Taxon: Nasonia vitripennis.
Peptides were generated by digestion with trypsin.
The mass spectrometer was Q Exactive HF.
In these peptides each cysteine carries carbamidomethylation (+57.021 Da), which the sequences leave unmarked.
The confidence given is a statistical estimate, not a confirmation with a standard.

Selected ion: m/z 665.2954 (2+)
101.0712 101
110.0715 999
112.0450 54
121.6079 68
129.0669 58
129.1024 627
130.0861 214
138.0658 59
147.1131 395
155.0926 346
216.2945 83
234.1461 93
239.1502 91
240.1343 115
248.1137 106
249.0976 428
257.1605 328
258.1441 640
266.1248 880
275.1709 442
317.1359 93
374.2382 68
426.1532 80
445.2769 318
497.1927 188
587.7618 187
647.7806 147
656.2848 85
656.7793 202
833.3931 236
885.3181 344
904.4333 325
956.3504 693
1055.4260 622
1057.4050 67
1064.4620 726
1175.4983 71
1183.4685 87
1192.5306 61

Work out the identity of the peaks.
y1 147.1131
y2 275.1709
y3 374.2382
y4 445.2769
y8 833.3931
y9 904.4333
y10 1064.4620
y11 1192.5306
b2 266.1248
b3 426.1532
b4 497.1927
b8 885.3181
b9 956.3504
b10 1055.4260
b11 1183.4685
y1-H2O 129.1024
y1-NH3 130.0861
y2-H2O 257.1605
y2-NH3 258.1441
y11-NH3 1175.4983
y11-H2O++ 587.7618
b2-H2O 248.1137
b2-NH3 249.0976
prec-H2O++ 656.2848
prec-NH3++ 656.7793
internal AG 129.0669
Q immonium 101.0712
H immonium 110.0715

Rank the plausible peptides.
  HQCAGSEDAVQK [confident, 99%]